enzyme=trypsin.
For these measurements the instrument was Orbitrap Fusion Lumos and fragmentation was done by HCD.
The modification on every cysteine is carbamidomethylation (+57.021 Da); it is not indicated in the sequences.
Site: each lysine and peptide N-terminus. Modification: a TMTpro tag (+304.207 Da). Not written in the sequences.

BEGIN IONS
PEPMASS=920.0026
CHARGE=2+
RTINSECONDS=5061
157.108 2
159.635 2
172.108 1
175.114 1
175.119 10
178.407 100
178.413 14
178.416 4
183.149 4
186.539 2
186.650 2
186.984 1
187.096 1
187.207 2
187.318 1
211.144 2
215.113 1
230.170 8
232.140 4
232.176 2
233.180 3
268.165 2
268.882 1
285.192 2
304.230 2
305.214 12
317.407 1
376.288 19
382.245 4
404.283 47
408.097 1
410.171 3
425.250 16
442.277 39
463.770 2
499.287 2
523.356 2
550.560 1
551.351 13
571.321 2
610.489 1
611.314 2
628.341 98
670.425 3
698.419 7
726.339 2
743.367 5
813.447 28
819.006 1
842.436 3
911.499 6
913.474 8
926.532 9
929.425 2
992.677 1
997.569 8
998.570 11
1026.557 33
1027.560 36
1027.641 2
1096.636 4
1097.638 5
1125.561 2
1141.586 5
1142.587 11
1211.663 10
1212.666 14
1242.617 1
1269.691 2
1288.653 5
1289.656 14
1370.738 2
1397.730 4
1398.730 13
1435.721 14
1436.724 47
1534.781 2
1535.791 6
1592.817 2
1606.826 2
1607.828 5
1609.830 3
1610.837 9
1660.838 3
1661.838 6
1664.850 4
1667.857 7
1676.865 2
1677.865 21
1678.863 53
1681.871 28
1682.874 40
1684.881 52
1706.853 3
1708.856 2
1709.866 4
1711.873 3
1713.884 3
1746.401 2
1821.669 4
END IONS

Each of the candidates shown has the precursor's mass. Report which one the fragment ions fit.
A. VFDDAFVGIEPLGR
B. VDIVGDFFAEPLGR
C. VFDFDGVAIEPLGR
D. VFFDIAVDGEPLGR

D

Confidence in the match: 0.99
Interpreted peaks:
157.11 y1-H2O
175.12 y1
215.11 y2-NH3
232.14 y2
268.17 internal-PLG
305.21 intact tag
376.29 a1
404.28 b1
410.17 internal-FFD
425.25 y4-NH3
442.28 y4
523.36 a2
551.35 b2
571.32 y5
611.31 y6-NH3
628.34 y6
670.43 a3
698.42 b3
726.34 y7-NH3
743.37 y7
813.45 b4
842.44 y8
913.47 y9
926.53 b5
997.57 b6
1026.56 y10
1027.56 y10 isotope
1096.64 b7
1141.59 y11
1211.66 b8
1212.67 b8 isotope
1288.65 y12
1397.73 b10
1435.72 y13